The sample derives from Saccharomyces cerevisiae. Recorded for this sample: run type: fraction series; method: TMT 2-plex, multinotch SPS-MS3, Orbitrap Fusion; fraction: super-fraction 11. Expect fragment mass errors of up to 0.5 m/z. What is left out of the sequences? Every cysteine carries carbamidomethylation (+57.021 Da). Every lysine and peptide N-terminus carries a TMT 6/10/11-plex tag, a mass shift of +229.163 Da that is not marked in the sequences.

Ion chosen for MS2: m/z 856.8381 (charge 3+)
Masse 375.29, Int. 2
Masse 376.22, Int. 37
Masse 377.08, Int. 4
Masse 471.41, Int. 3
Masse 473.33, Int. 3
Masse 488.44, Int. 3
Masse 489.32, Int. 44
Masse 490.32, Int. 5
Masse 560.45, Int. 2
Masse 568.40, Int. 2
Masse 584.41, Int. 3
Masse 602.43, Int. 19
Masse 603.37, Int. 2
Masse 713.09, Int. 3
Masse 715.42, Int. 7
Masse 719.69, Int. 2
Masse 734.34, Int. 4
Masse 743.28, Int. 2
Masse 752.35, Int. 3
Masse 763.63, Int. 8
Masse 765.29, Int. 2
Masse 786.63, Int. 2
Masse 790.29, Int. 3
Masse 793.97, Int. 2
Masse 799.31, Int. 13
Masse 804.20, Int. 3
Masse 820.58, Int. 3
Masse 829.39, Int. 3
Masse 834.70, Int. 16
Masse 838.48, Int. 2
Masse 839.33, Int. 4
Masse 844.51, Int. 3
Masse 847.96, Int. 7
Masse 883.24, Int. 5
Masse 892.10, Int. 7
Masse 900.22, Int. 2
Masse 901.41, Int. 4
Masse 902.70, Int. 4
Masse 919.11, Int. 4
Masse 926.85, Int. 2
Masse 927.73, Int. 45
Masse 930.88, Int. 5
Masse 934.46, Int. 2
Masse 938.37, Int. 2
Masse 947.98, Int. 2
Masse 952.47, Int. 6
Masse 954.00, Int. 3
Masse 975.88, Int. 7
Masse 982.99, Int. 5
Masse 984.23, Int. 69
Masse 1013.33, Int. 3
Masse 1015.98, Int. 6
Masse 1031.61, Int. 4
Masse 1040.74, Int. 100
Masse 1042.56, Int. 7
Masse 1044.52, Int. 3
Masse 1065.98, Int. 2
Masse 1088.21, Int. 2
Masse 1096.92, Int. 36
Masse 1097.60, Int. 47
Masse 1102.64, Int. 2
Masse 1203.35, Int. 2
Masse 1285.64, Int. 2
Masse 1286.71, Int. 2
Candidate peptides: unassigned